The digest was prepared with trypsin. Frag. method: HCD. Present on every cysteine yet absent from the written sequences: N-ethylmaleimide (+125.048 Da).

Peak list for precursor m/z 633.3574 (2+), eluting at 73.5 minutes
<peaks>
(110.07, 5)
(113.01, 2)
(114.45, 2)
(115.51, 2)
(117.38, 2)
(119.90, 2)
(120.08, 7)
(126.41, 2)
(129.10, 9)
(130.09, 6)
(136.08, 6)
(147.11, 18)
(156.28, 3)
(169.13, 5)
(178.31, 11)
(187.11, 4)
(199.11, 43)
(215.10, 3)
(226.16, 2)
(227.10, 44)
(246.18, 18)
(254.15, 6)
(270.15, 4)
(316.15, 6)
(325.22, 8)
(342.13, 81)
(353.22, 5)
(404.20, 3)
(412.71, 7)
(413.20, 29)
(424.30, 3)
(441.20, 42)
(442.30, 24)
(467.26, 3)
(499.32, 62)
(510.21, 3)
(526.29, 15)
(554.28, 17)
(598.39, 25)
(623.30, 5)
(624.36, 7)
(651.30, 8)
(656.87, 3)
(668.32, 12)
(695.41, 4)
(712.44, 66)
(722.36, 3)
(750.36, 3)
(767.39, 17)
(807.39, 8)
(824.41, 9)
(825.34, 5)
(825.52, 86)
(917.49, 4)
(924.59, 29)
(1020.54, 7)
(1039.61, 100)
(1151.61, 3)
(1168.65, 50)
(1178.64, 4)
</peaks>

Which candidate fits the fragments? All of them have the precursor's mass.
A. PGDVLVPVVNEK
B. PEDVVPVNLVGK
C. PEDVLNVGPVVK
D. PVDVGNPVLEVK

C fits best. b and y ions that find a matching peak: 2 for A, 8 for B, 18 for C and 4 for D.

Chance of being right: 99%
Ions assigned: 1039.61 -> y10, 825.52 -> y8, 342.13 -> b3, 712.44 -> y7, 499.32 -> y5, 1168.65 -> y11, 227.10 -> b2, 199.11 -> a2, 441.20 -> b4, 924.59 -> y9, 413.20 -> a4, 598.39 -> y6, 442.30 -> y4, 246.18 -> y2, 147.11 -> y1, 554.28 -> b5, 767.39 -> b7, 526.29 -> a5, 668.32 -> b6, 129.10 -> y1-H2O, 824.41 -> b8, 651.30 -> b6-NH3, 807.39 -> b8-NH3, 624.36 -> p-H2O^2+, 1020.54 -> b10, 130.09 -> y1-NH3, 254.15 -> VGP internal, 353.22 -> VGPV internal, 695.41 -> y7-NH3